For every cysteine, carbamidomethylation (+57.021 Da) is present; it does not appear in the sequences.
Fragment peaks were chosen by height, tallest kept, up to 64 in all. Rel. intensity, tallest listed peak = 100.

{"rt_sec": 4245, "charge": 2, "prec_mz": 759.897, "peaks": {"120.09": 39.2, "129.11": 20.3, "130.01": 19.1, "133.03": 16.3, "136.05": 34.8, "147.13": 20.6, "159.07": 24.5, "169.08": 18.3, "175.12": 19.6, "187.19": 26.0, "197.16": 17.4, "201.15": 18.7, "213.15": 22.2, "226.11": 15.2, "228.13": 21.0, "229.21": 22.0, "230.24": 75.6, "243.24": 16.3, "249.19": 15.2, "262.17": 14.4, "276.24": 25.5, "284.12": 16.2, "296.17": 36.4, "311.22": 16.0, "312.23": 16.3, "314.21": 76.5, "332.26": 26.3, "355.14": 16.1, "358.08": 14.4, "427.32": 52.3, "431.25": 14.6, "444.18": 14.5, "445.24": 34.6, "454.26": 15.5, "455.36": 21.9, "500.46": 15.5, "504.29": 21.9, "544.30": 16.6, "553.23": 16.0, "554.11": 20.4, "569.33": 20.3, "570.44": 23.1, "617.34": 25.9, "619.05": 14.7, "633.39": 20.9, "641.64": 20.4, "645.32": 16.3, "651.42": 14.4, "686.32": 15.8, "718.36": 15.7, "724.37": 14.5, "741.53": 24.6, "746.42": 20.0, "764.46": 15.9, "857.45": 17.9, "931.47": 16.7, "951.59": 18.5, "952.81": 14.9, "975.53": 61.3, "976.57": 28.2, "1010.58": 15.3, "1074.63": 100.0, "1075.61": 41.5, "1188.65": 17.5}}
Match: (+42.01)-TSTIVTQIEDIEK - 99%
Modifications: acetylation on the N-terminus | Calculated monoisotopic mass: 1517.7825 Da | Bonds covered: 9 of 12 | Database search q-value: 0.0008 | Protein: Coiled-coil domain-containing protein 167 (A0A913XNM8) | Protein positions: 2-14 | Order not shown by the fragments: T1-T3, D10-I11
Peak annotations:
ion	m/z
y1-H2O+	129.11
y1+	147.13
b2-H2O+	213.15
y2+	276.24
b3-H2O+	314.21
b3+	332.26
b4-H2O+	427.32
b4+	445.24
y4+	504.29
b5+	544.30
y5+	633.39
b6+	645.32
y6+	746.42
y7-NH3+	857.45
y8+	975.53
y8+ iso1	976.57
y9+	1074.63
y9+ iso1	1075.61

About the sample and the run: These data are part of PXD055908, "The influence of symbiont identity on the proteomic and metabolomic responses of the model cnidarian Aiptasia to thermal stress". Source organism: Exaiptasia diaphana. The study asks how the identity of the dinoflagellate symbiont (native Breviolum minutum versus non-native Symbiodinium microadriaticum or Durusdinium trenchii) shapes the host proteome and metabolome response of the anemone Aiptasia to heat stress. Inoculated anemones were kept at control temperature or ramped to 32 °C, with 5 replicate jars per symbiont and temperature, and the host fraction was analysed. Sample conditions: material: host tissue fraction (symbionts removed). The peptides come from proteins digested with trypsin. Data were collected with HCD fragmentation on Orbitrap Fusion Lumos. Expect fragment mass errors of up to 0.5 m/z.